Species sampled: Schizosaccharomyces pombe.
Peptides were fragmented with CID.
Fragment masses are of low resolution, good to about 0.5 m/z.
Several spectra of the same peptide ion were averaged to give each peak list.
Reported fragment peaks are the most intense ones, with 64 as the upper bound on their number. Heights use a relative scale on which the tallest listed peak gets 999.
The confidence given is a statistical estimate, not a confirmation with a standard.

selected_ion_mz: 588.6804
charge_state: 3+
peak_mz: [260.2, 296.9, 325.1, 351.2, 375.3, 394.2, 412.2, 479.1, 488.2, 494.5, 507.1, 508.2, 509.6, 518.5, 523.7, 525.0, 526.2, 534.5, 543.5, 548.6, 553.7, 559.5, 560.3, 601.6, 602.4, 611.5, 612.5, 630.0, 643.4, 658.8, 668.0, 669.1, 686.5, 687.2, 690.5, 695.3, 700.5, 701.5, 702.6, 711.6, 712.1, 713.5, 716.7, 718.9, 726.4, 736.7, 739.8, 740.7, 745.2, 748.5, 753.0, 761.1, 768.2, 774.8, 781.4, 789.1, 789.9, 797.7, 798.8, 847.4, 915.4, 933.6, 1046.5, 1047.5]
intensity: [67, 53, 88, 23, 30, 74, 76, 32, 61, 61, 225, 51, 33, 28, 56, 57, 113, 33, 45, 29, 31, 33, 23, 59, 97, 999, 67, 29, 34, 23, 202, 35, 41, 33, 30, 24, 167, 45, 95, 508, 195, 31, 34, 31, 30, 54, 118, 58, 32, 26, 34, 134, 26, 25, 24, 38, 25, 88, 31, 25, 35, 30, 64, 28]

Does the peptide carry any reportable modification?
None.

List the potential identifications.
ENVSLGLHTLVLLDIK (99%)

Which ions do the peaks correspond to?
{"260.2": "y2", "325.1": "b3-H2O", "375.3": "y3", "412.2": "b4-H2O", "488.2": "y4", "526.2": "y9²⁺ or b5-NH3", "602.4": "y11-H2O²⁺", "611.5": "y11²⁺", "668.0": "y12²⁺", "700.5": "y6", "701.5": "y6 M+1", "702.6": "y13-H2O²⁺", "711.6": "y13²⁺", "713.5": "b7", "761.1": "y14²⁺"}

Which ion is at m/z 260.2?
At m/z 260.2 the ion is y2, which denotes the last 2 residues (IK), charge 1+.

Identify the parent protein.
Diphthine methyl ester synthase (dph5, O74898), residues 151 to 166.

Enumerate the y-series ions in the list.
y2, y3, y4, y6, y11, y12, y13 and y14.

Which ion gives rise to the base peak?
The ion at m/z 611.5 is y11²⁺, corresponding to the last 11 residues (GLHTLVLLDIK), charge 2+.